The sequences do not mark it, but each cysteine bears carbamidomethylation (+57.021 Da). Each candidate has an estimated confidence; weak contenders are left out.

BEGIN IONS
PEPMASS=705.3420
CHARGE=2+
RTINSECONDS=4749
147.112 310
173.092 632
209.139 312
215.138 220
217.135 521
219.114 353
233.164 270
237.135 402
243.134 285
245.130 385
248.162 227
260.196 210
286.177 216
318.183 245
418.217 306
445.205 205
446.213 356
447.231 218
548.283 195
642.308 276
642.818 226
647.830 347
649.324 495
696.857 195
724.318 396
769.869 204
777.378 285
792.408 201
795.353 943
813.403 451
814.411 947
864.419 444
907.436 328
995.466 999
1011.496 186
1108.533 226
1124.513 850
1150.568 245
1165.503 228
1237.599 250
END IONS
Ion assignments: 147.112 = y1 | 248.162 = y2 | 724.318 = y6 | 795.353 = y7 | 995.466 = y9 | 1124.513 = y10 | 1237.599 = y11 | 173.092 = b2 | 286.177 = b3 | 446.213 = y8-NH3^2
Best candidate: TAIESIASEMETK, 0.99
Mods: none
Molecular formula: C58H100N14O24S
Calculated monoisotopic mass: 1408.6756 Da
Precursor error: -4.3 ppm
Bond coverage: 7 of 12
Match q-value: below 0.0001
Neutral mass: 1408.669 Da
Stretches of unproven order: T1-A2, S5-I6, S8-E11

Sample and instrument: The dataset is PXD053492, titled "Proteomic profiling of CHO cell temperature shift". The origin of the sample is Cricetulus griseus. Recorded for this sample: strain: CHO-K1 (monoclonal antibody producing); material: cells; medium: SFM-II; treatment: temperature shift to 31 °C. The protease used was trypsin. The measurements used Orbitrap Eclipse as the mass spectrometer and HCD for fragmentation.